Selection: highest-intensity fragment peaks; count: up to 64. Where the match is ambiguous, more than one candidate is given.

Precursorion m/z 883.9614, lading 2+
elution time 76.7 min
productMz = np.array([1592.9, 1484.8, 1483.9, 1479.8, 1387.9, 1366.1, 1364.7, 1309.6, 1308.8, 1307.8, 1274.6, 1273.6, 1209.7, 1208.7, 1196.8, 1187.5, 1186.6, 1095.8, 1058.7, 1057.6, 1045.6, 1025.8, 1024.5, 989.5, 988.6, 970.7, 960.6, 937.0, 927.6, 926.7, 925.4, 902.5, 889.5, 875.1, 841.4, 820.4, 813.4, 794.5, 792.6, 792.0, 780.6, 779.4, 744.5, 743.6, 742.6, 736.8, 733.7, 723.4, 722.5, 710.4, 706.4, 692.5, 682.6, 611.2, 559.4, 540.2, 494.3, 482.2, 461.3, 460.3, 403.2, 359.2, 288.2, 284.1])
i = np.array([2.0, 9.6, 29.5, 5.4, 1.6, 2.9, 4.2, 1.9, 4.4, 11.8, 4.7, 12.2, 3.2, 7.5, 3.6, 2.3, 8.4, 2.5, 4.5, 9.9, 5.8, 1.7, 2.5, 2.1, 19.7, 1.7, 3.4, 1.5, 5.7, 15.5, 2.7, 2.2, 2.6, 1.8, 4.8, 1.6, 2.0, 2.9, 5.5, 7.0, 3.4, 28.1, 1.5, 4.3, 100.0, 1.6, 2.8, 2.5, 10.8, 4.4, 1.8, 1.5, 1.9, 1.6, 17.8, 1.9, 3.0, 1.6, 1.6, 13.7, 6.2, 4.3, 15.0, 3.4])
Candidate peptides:
1. ALVPLSEMFGYVGDLR, firm
Mods: none; Elemental formula: C81H127N19O23S; Explained intensity: 86%; Bond coverage: 13 of 15; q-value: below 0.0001; From protein: Elongation factor G (fusA, A0A9X5LUN3); Residues: 647-662; Taxon: Cutibacterium granulosum; Order taken from the database: A1-L2, P4-L5
Labelled peaks:
m/z 742.6: y13++
m/z 1483.9: y13
m/z 779.4: y7
m/z 988.6: b9
m/z 559.4: y5
m/z 926.7: y8
m/z 288.2: y2
m/z 460.3: y4
m/z 1273.6: y11
m/z 1307.8: b12
m/z 722.5: y6
m/z 1057.6: y9
m/z 1484.8: y13 13C
m/z 1186.6: y10
m/z 1208.7: b11
m/z 792.0: y14++
m/z 403.2: y3
m/z 1045.6: b10
m/z 927.6: y8 13C
m/z 1479.8: b14
m/z 841.4: b8
m/z 1274.6: y11 13C
m/z 1058.7: y9 13C
m/z 710.4: b7
m/z 1308.8: b12 13C
m/z 1364.7: b13
m/z 780.6: y7 13C
m/z 284.1: b3
m/z 960.6: a9
m/z 1209.7: b11 13C
m/z 494.3: b5
m/z 723.4: y6 13C
m/z 1187.5: y10 13C
m/z 989.5: b9 13C
m/z 1592.9: b15
m/z 461.3: y4 13C
m/z 692.5: b7-H2O

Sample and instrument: Species of origin: Cutibacterium granulosum DSM 20700. The sample was digested using trypsin. These are CID spectra acquired on Orbitrap Fusion Lumos. Fragment tolerance: 0.5 m/z.